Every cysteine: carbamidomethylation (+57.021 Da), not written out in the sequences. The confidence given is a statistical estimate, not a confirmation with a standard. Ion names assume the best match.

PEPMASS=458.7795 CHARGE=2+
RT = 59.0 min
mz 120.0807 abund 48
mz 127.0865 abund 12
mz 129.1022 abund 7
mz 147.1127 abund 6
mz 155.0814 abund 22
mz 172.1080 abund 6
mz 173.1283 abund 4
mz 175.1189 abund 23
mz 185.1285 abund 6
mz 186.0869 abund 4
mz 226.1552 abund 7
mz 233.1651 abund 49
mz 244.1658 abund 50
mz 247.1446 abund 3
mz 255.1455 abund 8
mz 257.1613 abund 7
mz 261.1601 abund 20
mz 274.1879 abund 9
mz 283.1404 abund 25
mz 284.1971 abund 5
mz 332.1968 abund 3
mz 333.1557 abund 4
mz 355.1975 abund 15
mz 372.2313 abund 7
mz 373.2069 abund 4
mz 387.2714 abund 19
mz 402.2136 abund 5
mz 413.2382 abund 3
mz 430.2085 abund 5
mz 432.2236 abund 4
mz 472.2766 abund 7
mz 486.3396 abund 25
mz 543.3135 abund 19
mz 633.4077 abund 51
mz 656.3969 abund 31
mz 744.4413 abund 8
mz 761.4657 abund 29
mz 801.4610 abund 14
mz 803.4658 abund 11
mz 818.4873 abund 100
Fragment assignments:
* 147.1127 = y(1) +K
* 244.1658 = y(2) +P
* 373.2069 = y(3) +E
* 472.2766 = y(4) +V
* 543.3135 = y(5) +A
* 656.3969 = y(6) +L
* 803.4658 = y(7) +F
* 261.1601 = b(2) +LF
* 129.1022 = y(1)-H2O
* 226.1552 = y(2)-H2O
* 355.1975 = y(3)-H2O
* 233.1651 = a(2)
* 284.1971 = internal-LAV
* 332.1968 = internal-FLA
* 413.2382 = internal-LAVE
* 120.0807 = imm. F
Suggested sequence: LFLAVEPK
Confidence: high, 99%
Alternative assignments: none
Mods: none
Molecular formula: C45H73N9O11
Calculated mass: 915.5430 Da
Precursor error: +1.6 ppm
Intensity explained: 41%
Bond coverage: 7 of 7
Specificity: one end was not made by the enzyme

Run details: Protease for the digest: trypsin. How were the spectra acquired? On Orbitrap Exploris 480, using HCD.